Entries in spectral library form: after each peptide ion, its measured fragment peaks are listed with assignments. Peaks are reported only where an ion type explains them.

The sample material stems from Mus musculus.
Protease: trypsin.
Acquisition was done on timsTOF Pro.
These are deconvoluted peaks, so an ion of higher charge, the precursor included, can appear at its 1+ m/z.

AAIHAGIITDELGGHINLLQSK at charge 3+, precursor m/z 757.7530
266.123	2 "int. HAG"
464.259	3 "b5"
476.780	2 "y8 2+"
482.264	2 "b10 2+"
588.370	2 "y5"
634.363	2 "b7"
702.414	4 "y6"
815.497	3 "y7"
999.531	12 "y19-H2O 2+"
1066.590	2 "y10"
1796.960	5 "b18"
1807.984	6 "y17"
1879.025	6 "y18"
2016.078	10 "y19"
2129.150	8 "y20"
2271.242	100 "precursor"
Certainty: high

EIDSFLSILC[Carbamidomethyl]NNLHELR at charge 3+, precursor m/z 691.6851
332.122	10 "int. DSF-H2O"
340.149	7 "b3-H2O"
350.134	10 "int. DSF"
358.159	5 "b3"
417.247	12 "y3"
427.181	7 "b4-H2O"
445.192	4 "b4"
463.219	6 "int. IDSF"
554.305	21 "y4"
574.250	9 "b5-H2O"
667.386	8 "y5"
676.348	9 "y11-NH3 2+"
895.474	6 "y7"
1038.473	5 "y8-NH3"
1055.500	58 "y8"
1168.584	43 "y9"
1281.670	26 "y10"
1368.701	100 "y11"
1463.782	6 "y12-H2O"
1481.787	49 "y12"
1628.856	36 "y13"
1715.885	25 "y14"
1830.915	58 "y15"
Certainty: high

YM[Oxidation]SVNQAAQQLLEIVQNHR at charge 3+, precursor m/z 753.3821
311.103	16 "b2"
426.219	11 "y3"
554.280	29 "y4"
653.347	27 "y5"
766.429	37 "y6"
877.462	10 "y7-H2O"
881.383	10 "b8"
895.473	49 "y7"
1008.557	35 "y8"
1121.642	15 "y9"
1137.491	17 "b10"
1250.582	13 "b11"
1448.792	22 "y12"
1519.830	33 "y13"
1630.862	10 "y14-NH3"
1647.886	9 "y14"
1761.930	54 "y15"
1861.000	19 "y16"
1930.014	17 "y17-H2O"
1948.030	100 "y17"
2095.068	26 "y18"
Certainty: high

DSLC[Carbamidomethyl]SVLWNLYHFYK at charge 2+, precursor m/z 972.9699
298.137	7 "b3-H2O"
316.149	3 "b3"
457.244	5 "y3"
458.167	2 "b4-H2O"
460.221	3 "int. LC[Carbamidomethyl]SV"
476.181	6 "b4"
545.200	9 "b5-H2O"
563.206	2 "b5"
594.301	14 "y4"
634.287	3 "a6"
644.266	15 "b6-H2O"
662.277	6 "b6"
757.363	16 "y5"
775.364	12 "b7"
870.450	3 "y6"
984.490	17 "y7"
1170.570	21 "y8"
1283.651	8 "y9"
1469.761	3 "y11"
1629.781	9 "y12"
1829.909	3 "y14"
1944.925	100 "precursor"
Certainty: high